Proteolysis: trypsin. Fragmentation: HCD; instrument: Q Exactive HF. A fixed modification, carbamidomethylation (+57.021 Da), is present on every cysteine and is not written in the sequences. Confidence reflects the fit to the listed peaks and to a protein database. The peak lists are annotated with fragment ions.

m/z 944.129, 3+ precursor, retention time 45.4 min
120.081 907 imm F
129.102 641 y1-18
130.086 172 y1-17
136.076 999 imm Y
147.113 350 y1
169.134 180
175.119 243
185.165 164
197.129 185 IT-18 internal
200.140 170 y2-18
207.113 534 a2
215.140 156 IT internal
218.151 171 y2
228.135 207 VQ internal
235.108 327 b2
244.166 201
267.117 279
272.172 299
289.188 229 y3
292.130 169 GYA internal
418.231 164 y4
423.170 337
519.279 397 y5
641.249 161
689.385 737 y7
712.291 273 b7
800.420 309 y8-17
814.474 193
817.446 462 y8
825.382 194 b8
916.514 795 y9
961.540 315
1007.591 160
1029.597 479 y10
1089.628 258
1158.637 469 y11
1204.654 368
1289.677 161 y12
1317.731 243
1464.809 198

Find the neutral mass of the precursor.
Using (m/z − 1.00728) × 3, the mass is 2829.365 Da.

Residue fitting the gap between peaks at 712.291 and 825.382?
Observed 113.091, residue mass 113.084, matched to leucine or isoleucine (L/I).

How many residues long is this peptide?
Residues: 27.

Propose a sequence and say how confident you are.
AYEGGYAIGAFNVNNMEIVQGITEAAK
Certainty: very high, 99%

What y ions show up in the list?
y1, y2, y3, y4, y5, y7, y8, y9, y10, y11 and y12.